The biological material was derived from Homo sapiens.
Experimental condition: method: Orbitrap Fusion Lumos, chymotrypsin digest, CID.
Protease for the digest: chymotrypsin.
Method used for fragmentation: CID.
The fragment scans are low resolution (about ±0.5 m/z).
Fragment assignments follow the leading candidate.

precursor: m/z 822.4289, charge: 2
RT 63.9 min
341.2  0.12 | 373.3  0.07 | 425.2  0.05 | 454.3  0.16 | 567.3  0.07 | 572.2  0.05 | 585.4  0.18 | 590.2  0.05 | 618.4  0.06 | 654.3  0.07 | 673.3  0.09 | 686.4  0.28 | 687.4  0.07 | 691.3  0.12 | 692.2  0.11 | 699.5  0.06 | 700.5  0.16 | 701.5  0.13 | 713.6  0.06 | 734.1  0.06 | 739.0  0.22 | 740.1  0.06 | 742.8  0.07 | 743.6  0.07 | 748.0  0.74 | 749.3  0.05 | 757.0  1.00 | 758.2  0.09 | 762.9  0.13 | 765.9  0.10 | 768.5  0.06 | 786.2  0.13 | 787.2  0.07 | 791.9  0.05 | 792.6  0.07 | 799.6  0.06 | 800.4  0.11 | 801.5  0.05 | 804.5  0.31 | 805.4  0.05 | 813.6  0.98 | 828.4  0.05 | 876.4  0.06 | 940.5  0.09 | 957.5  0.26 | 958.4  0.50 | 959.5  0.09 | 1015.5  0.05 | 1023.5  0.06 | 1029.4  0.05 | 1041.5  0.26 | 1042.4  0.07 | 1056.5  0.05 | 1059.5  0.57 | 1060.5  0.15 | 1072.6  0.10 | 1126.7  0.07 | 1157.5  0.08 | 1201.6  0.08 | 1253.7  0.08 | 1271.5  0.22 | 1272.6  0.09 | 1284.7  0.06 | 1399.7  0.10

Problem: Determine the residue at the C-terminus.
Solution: Leucine or isoleucine, i.e. L/I.

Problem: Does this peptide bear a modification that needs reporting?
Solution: No, none.

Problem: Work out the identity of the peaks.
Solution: 373.3 y3, 585.4 y5, 686.4 y6, 957.5 y8, 1072.6 y9, 1201.6 y10, 572.2 b5, 687.4 b6, 958.4 b8, 1059.5 b9, 1271.5 b11, 1399.7 b12, 700.5 b12++, 757.0 b13++, 567.3 y5-H2O, 425.2 b4-H2O, 1041.5 b9-H2O, 1253.7 b11-H2O, 748.0 b13-H2O++, 940.5 b8-H2O or y8-NH3, 813.6 parent-H2O++, 959.5 b8 13C, 1060.5 b9 13C, 1272.6 b11 13C

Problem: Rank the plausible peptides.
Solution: ELTVEDRDTPDKLL
Probability: 99%

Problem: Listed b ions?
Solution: b5, b6, b8, b9, b11, b12 and b13.

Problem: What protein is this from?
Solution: FRAS1-related extracellular matrix protein 2 (FREM2, Q5SZK8), residues 1555 to 1568.

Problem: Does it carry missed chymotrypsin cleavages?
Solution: 2 in total, after L2 and L13.